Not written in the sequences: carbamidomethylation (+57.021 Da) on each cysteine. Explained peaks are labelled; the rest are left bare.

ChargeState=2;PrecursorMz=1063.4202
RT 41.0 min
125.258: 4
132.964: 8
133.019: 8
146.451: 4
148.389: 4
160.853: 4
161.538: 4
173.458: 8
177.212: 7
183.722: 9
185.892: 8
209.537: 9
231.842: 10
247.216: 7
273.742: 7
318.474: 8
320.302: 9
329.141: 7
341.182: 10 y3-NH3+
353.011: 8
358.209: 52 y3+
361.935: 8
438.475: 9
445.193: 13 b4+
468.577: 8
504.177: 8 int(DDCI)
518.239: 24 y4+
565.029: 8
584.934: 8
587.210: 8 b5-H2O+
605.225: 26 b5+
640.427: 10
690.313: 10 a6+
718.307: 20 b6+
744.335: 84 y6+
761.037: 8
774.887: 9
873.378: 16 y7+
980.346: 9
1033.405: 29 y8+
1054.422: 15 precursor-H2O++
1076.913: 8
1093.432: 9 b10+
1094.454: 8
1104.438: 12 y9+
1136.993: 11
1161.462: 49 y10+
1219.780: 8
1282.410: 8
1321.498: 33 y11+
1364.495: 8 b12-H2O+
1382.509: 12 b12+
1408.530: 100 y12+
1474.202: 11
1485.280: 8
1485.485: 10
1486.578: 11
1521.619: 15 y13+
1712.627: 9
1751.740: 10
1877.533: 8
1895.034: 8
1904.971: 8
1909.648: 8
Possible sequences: {"ITDDCISCGACEPECPNK": "99%"}
Mods: only the fixed ones; Chemical formula: C82H132N24O34S4; Precursor mass error: +1.8 ppm; Share of listed intensity explained: 62%; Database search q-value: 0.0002; Neutral mass: 2124.826 Da

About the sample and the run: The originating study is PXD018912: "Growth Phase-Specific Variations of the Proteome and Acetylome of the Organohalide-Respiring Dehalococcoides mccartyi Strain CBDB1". The analysed material came from Dehalococcoides mccartyi CBDB1. The sample: strain: CBDB1; material: cells; medium: carbonate-buffered synthetic medium with acetate, hydrogen and 1,2,3-trichlorobenzene. Cleaved with trypsin.